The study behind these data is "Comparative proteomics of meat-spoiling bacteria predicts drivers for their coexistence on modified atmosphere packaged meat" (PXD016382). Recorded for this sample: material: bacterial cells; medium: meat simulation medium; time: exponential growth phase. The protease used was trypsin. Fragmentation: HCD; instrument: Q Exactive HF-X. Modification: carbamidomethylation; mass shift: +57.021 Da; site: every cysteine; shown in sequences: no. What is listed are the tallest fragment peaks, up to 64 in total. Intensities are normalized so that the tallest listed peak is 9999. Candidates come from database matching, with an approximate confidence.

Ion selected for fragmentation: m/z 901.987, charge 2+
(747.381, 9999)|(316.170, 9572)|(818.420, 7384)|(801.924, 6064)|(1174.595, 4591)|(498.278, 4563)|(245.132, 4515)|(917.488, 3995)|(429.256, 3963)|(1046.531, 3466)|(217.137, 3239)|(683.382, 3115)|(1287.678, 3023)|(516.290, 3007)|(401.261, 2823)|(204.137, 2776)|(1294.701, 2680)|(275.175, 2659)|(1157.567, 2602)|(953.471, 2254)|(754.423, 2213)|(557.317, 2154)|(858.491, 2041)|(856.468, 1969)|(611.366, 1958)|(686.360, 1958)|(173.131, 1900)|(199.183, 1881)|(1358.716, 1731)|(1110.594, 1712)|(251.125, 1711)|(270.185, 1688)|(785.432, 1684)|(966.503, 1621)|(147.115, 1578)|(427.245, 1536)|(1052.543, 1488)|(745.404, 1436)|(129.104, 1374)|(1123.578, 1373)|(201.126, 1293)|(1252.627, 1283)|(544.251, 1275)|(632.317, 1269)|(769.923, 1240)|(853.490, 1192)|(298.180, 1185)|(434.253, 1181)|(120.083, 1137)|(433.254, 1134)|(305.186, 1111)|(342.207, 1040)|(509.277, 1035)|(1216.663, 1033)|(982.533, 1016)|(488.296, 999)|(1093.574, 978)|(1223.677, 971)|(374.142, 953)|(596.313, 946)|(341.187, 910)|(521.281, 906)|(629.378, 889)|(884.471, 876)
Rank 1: SLPFAIQEVAPEM[Oxidation]VAGK
Confidence: secure, 99%
Molecular formula: C81H131N19O25S
Calculated monoisotopic mass: 1801.9284 Da
Share of listed intensity explained: 76%
Bond coverage: 13 of 16
Observed mass: 1801.959 Da
Marked peaks: 120.083 -> imm F, 129.104 -> y1-18, 147.115 -> y1, 173.131 -> a2, 201.126 -> b2, 204.137 -> y2, 217.137 -> int(PF-28), 245.132 -> int(PF), 270.185 -> a3, 275.175 -> y3, 298.180 -> b3, 316.170 -> int(PFA), 374.142 -> int(PEM[Oxidation]), 429.256 -> int(LPFA), 488.296 -> a5, 498.278 -> b5-18, 516.290 -> b5, 521.281 -> y5, 544.251 -> int(PEM[Oxidation]VA), 557.317 -> int(PFAIQ), 611.366 -> b6-18, 629.378 -> b6, 632.317 -> y6-18, 683.382 -> y7-64, 686.360 -> int(PFAIQE), 747.381 -> y7, 754.423 -> y8-64, 769.923 -> y15-64(2+), 801.924 -> y15(2+), 818.420 -> y8, 853.490 -> y9-64, 917.488 -> y9, 982.533 -> y10-64, 1046.531 -> y10, 1110.594 -> y11-64, 1157.567 -> y11-17, 1174.595 -> y11, 1223.677 -> y12-64, 1287.678 -> y12, 1358.716 -> y13
Apparently also in the isolation window: MFDSAEAVIEDSYAAGK [z=2] - 509.277 -> y5, 596.313 -> y6, 953.471 -> y9, 1052.543 -> y10, 1123.578 -> y11, 1252.627 -> y12